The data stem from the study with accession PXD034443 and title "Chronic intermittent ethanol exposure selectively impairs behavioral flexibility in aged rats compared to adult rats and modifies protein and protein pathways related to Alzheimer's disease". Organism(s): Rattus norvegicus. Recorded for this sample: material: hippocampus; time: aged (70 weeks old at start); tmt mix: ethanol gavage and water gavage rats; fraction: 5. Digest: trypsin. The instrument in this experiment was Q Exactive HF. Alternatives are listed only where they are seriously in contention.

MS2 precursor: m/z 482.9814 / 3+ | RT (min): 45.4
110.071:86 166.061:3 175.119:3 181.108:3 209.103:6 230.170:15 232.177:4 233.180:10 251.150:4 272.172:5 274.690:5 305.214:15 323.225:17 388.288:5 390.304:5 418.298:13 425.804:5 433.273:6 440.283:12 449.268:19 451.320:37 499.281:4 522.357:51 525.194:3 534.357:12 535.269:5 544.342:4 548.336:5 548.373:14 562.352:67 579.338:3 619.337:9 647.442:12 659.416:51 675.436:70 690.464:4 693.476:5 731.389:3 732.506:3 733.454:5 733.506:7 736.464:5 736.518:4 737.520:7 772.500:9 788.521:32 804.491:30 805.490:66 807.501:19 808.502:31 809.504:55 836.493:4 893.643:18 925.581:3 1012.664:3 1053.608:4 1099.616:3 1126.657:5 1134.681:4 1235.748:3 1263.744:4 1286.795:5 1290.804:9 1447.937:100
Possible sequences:
- (+304.21)-GSLIIHAK(+304.21) - 99%
PTMs: a TMTpro tag on the N-terminus and a TMTpro tag on K8; Formula: C54[13C]14H117N13[15N]4O16; Intensity explained: 46%; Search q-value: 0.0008; From protein: Protein-tyrosine kinase 2-beta (Ptk2b, P70600); Position in protein: 360-367
Assigned peaks:
110.071 86 imm. H
166.061 3 ?
175.119 3 ?
181.108 3 int HA-CO
209.103 6 int HA
230.170 15 ?
232.177 4 ?
233.180 10 ?
251.150 4 int IH
272.172 5 ?
274.690 5 ?
305.214 15 cleaved tag
323.225 17 ?
388.288 5 ?
390.304 5 ?
418.298 13 ?
425.804 5 ?
433.273 6 ?
440.283 12 ?
449.268 19 b2
451.320 37 y1
499.281 4 ?
522.357 51 y2
525.194 3 ?
534.357 12 a3
535.269 5 ?
544.342 4 b3-H2O
548.336 5 ?
548.373 14 ?
562.352 67 b3
579.338 3 ?
619.337 9 ?
647.442 12 a4
659.416 51 y3
675.436 70 b4
690.464 4 ?
693.476 5 ?
731.389 3 ?
732.506 3 ?
733.454 5 ?
733.506 7 ?
736.464 5 ?
736.518 4 ?
737.520 7 ?
772.500 9 y4
788.521 32 b5
804.491 30 ?
805.490 66 ?
807.501 19 ?
808.502 31 ?
809.504 55 ?
836.493 4 ?
893.643 18 ?
925.581 3 b6
1012.664 3 ?
1053.608 4 ?
1099.616 3 ?
1126.657 5 ?
1134.681 4 ?
1235.748 3 ?
1263.744 4 ?
1286.795 5 ?
1290.804 9 ?
1447.937 100 ?